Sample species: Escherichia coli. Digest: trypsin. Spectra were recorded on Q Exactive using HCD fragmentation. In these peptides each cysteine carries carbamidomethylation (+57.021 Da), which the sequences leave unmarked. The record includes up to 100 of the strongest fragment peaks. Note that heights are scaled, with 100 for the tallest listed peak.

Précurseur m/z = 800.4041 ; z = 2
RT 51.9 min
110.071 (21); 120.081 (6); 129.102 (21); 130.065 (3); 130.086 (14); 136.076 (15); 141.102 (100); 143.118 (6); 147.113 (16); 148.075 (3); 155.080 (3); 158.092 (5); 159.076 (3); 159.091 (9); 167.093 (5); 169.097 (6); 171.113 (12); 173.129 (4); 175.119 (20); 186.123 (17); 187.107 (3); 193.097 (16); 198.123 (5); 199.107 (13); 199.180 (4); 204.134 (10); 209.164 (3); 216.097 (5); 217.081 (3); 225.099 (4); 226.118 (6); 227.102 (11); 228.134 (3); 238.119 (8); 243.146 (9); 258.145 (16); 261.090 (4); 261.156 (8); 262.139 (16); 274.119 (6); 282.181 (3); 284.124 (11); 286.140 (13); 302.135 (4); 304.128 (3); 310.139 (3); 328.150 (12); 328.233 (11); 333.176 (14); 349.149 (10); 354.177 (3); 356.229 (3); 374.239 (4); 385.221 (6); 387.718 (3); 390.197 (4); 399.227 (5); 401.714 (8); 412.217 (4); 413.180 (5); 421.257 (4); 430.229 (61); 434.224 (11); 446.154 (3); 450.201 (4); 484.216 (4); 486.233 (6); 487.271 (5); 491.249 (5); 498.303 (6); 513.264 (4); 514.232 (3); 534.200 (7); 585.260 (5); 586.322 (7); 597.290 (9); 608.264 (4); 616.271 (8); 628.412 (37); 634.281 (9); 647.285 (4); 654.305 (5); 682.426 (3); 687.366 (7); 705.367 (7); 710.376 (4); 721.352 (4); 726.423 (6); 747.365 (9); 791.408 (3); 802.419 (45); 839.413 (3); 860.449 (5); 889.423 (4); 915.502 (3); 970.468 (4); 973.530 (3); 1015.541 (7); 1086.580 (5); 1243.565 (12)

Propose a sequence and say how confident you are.
TPEWASQITGVPADK (confident, 99%)

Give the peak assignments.
147.11 y1; 262.14 y2; 333.18 y3; 430.23 y4; 586.32 y6; 687.37 y7; 1015.54 y10; 1086.58 y11; 199.11 b2; 328.15 b3; 514.23 b4; 585.26 b5; 129.10 y1-H2O; 130.09 y1-NH3; 412.22 y4-H2O; 310.14 b3-H2O; 171.11 a2; 486.23 a4; 258.15 int(TGV); 284.12 int(PAD); 413.18 int(PEW); 484.22 int(PEWA); 159.09 imm W

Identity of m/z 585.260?
m/z 585.260 represents b5, namely the first 5 residues (TPEWA), charge 1+.

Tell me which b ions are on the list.
b2, b3, b4 and b5.